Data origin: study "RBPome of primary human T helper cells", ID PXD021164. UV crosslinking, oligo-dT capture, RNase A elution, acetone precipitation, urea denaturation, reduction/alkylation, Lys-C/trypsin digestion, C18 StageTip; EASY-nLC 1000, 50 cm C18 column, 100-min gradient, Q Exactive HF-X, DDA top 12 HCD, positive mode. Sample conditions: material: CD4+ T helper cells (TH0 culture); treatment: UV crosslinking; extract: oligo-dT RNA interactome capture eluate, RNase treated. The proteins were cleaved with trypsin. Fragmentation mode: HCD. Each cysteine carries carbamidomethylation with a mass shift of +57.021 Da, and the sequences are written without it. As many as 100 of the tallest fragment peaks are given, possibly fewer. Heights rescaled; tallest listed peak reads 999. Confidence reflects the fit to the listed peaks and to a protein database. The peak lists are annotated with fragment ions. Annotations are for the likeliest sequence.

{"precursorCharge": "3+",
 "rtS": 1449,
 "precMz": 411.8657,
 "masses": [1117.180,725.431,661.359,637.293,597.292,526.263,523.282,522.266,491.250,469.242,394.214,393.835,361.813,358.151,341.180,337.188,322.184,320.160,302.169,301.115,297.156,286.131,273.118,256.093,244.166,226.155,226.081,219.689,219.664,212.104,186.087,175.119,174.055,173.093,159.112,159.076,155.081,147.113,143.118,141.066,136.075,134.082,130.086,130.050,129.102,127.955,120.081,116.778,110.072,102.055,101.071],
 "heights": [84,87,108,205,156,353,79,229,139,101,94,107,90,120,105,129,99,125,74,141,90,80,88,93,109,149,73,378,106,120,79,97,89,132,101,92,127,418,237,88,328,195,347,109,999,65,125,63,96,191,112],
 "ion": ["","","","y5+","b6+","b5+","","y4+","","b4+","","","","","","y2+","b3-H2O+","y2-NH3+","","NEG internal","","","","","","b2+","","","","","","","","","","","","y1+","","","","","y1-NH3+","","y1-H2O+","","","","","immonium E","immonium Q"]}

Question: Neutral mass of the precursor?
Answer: Evaluating 3 × (m/z − 1.00728) gives 1232.575 Da.

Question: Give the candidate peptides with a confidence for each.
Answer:
* KPNEGADGQW(kyn)K (confidence 0.90)

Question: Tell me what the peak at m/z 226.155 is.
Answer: Peak at m/z 226.155, assigned b2+: the first 2 residues (KP), charge 1+.

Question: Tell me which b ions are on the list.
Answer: b2, b4, b5 and b6.

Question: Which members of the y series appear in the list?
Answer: y1, y2, y4 and y5.